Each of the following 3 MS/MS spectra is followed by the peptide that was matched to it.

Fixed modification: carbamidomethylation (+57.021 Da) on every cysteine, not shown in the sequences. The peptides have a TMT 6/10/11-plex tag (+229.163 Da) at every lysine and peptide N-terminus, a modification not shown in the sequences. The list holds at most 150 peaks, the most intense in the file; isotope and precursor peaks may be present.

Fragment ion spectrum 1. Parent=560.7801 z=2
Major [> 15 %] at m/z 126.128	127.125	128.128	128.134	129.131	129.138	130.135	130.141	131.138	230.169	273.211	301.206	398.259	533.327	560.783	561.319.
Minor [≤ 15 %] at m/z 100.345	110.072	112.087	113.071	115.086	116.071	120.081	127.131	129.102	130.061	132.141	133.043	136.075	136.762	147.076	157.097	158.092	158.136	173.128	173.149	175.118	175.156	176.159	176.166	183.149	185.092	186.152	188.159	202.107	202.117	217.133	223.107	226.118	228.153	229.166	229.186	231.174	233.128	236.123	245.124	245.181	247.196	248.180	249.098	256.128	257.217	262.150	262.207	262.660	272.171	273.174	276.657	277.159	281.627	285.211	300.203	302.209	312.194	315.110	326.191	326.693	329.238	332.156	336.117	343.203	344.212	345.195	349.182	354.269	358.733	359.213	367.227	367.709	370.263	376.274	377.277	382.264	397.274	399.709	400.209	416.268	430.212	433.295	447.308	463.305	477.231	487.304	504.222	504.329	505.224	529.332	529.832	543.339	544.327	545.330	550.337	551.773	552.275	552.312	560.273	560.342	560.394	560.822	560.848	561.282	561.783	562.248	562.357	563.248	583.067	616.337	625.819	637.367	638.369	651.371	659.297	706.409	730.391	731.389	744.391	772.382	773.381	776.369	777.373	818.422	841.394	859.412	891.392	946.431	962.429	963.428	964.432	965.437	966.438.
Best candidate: DCGPLSSR (90%)
Mods: only the fixed ones | Cleavages seen: 6 of 7 | Species: Mus musculus
Assignments:
230.169  cleaved tag
128.134  reporter
560.783  parent++
127.125  reporter
128.128  reporter
126.128  reporter
130.135  reporter
131.138  reporter
130.141  reporter
129.138  reporter
129.131  reporter
561.282  parent++ 13C
175.118  y1
776.369  y7
345.195  b1
158.092  y1-NH3
777.373  y7 13C
772.382  b5
231.174  cleaved tag 13C
744.391  a5
112.087  imm(R-NH3)
332.156  y3-NH3
127.131  reporter
859.412  b6
245.124  y2-NH3
552.275  parent-H2O++ 13C
551.773  parent-H2O++
262.150  y2
477.231  a2
659.297  b4
349.182  y3
133.043  imm(C(cam))
773.381  b5 13C
616.337  y6
561.783  parent++ 13C2
132.141  reporter 13C

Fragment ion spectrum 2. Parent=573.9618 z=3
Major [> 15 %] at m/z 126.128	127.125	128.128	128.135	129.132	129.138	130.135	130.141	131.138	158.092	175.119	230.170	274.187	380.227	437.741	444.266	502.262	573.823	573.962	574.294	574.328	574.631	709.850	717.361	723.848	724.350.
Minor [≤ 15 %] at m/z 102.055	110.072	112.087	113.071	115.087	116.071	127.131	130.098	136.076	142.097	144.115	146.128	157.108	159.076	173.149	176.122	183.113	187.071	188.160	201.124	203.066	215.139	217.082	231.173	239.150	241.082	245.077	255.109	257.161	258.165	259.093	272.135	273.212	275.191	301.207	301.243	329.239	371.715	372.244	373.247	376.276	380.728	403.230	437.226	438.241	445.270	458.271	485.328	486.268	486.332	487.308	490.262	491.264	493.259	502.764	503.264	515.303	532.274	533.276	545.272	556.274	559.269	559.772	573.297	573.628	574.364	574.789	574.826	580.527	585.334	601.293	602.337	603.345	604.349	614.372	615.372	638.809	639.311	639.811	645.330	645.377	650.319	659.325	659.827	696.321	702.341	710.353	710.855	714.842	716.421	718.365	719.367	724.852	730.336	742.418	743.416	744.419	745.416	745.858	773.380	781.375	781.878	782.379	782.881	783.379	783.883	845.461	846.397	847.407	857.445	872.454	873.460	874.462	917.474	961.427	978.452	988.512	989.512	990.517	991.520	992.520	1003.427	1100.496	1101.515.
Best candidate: VDASDEDRISEVR (99%)
Mods: only the fixed ones | Cleavages seen: 12 of 12 | Species: Mus musculus
Assignments:
274.187  y2
573.962  parent+++
175.119  y1
574.294  parent+++ 13C
128.135  reporter
128.128  reporter
230.170  cleaved tag
574.631  parent+++ 13C2
126.128  reporter
129.132  reporter
127.125  reporter
723.848  b11++
130.141  reporter
131.138  reporter
717.361  b5
129.138  reporter
444.266  b2
130.135  reporter
502.262  y8++
380.227  y6++
724.350  b11++ 13C
437.741  y7++
158.092  y1-NH3
490.262  y4
275.191  y2 13C
603.345  y5
502.764  y8++ 13C
638.809  y11++
102.055  imm(E)
329.239  b1
257.161  y2-NH3
515.303  b3
961.427  b7
380.728  y6++ 13C
718.365  b5 13C
846.397  b6
112.087  imm(R-NH3)
639.311  y11++ 13C
602.337  b4
724.852  b11++ 13C2
301.243  a1
559.269  b8++
438.241  y7++ 13C
445.270  b2 13C
176.122  y1 13C
403.230  y3
371.715  y6-NH3++
659.325  b10++
639.811  y11++ 13C2
604.349  y5 13C
127.131  reporter
486.268  int RISE
773.380  b12++
217.082  int SE
847.407  b6 13C
559.772  b8++ 13C
258.165  y2-NH3 13C
231.173  cleaved tag 13C
491.264  y4 13C
714.842  b11-H2O++
585.334  y5-H2O
159.076  int AS
183.113  int IS-H2O
650.319  b10-H2O++
857.445  y7-NH3
1100.496  b8-NH3
659.827  b10++ 13C
696.321  y12++
187.071  int DA
742.418  y6-NH3
1101.515  y9-NH3
245.077  int DE
157.108  y1-H2O
503.264  y8++ 13C2
487.308  a3
272.135  int DR
493.259  y8-H2O++
201.124  int IS
203.066  int SD
719.367  b5 13C2

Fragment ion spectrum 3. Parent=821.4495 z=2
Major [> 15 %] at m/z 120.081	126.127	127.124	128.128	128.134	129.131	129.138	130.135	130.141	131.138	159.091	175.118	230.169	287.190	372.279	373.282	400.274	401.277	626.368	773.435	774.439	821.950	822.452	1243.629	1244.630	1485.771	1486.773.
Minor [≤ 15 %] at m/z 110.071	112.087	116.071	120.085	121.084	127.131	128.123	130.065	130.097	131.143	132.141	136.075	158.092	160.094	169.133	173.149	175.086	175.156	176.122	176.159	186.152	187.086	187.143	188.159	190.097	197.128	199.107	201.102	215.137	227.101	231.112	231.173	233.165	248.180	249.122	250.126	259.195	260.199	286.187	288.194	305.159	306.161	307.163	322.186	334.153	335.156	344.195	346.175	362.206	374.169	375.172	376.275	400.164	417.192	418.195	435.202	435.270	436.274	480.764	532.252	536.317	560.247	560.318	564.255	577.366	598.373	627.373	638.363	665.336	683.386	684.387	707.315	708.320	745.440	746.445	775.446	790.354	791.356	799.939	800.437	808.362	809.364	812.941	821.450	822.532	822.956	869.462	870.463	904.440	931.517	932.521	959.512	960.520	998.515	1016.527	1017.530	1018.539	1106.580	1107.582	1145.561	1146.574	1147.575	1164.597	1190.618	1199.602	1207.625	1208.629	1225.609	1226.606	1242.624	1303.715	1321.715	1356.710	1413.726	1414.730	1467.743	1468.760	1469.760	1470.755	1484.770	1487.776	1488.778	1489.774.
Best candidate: GIPEFWFTIFR (99%)
Mods: only the fixed ones | Cleavages seen: 9 of 10 | Species: Mus musculus
Assignments:
287.190  b1
372.279  a2
400.274  b2
129.138  reporter
128.134  reporter
128.128  reporter
131.138  reporter
129.131  reporter
120.081  imm(F)
159.091  imm(W)
126.127  reporter
175.118  y1
230.169  cleaved tag
130.141  reporter
127.124  reporter
130.135  reporter
773.435  b5
626.368  b4
774.439  b5 13C
373.282  a2 13C
401.277  b2 13C
288.194  b1 13C
259.195  a1
374.169  int PEF
227.101  int PE
305.159  y2-NH3
1242.624  y9
334.153  int FW
627.373  b4 13C
158.092  y1-NH3
959.512  b6
306.161  int FW-CO
1016.527  y7
199.107  int PE-CO
375.172  int PEF 13C
322.186  y2
160.094  imm(W) 13C
536.317  y4
231.173  cleaved tag 13C
560.247  int PEFW
598.373  a4
121.084  imm(F) 13C
260.199  a1 13C
249.122  int FT
683.386  y5
745.440  a5
869.462  y6
435.202  int WFT
344.195  int FTI-H2O
176.122  y1 13C
812.941  parent-NH3++
775.446  b5 13C2
707.315  int PEFWF
821.450  parent++
307.163  int FW-CO 13C
417.192  int WFT-H2O
435.270  y3
1225.609  y9-NH3
112.087  imm(R-NH3)
335.156  int FW 13C
931.517  a6
231.112  int FT-H2O
127.131  reporter
215.137  int TI
436.274  y3 13C
132.141  reporter 13C
418.195  int WFT-H2O 13C
250.126  int FT 13C
684.387  y5 13C
187.143  int TI-CO
131.143  reporter
197.128  int TI-H2O
1226.606  y9-NH3 13C
808.362  int PEFWFT
1106.580  b7
708.320  int PEFWF 13C
1207.625  b8
128.123  reporter
998.515  y7-H2O
362.206  int FTI

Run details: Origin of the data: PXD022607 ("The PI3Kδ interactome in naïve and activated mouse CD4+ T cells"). Sample species: Mus musculus. The sample: material: CD4+ T cell blasts; extract: streptavidin affinity purification; mixed: p110δ-AviTag vs control pull-down, unstimulated vs TCR-stimulated. Proteolytic enzyme: trypsin. Instrument: Q Exactive Plus (fragmentation by HCD).